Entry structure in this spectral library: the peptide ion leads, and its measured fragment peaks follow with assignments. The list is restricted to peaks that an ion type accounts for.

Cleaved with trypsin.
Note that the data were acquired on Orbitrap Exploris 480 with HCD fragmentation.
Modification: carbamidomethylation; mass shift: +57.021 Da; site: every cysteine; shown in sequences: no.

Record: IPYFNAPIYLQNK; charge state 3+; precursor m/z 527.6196
<pre>
120.081: 0.101 F immonium
129.102: 0.280 y1-H2O
136.076: 1.000 Y immonium
183.149: 0.312 a2
211.145: 0.182 b2
233.129: 0.106 int PY-CO
243.109: 0.097 int QN
249.160: 0.200 int IY-CO
261.123: 0.161 int PY
261.157: 0.386 y2
277.155: 0.113 int IY
371.205: 0.259 y3-H2O
372.187: 0.333 y3-NH3
374.207: 0.168 b3
389.214: 0.271 y3
408.193: 0.139 int PYF
438.253: 0.104 y7^2
502.299: 0.423 y4
521.278: 0.091 b4
593.269: 0.460 int PYFNA
635.318: 0.390 b5
665.362: 0.854 y5
678.363: 0.291 a6
689.330: 0.131 b6-NH3
706.356: 0.845 b6
778.444: 0.197 y6
875.500: 0.156 y7
916.495: 0.121 b8
</pre>
Match confidence: 98%

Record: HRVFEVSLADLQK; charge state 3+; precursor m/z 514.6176
<pre>
120.079: 0.270 F immonium
129.101: 0.366 y1-H2O
130.084: 0.278 y1-NH3
147.111: 0.284 y1
173.126: 0.391 int SL-CO
201.121: 0.204 int SL
258.142: 0.287 y2-NH3
270.652: 0.159 b4^2
275.166: 0.234 y2
277.142: 0.116 b2-NH3
300.149: 0.153 int LAD
335.173: 0.768 b5^2
384.706: 0.383 b6^2
387.183: 0.154 int SLAD
388.250: 0.199 y3
419.218: 0.376 b7-H2O^2
428.219: 0.259 b7^2
503.279: 0.121 y4
574.314: 0.633 y5
577.786: 0.150 b10^2
641.348: 0.167 a5
669.337: 1.000 b5
687.391: 0.162 y6
768.403: 0.169 b6
774.422: 0.364 y7
837.421: 0.220 b7-H2O
855.433: 0.231 b7
1154.590: 0.212 b10
</pre>
Match confidence: 99%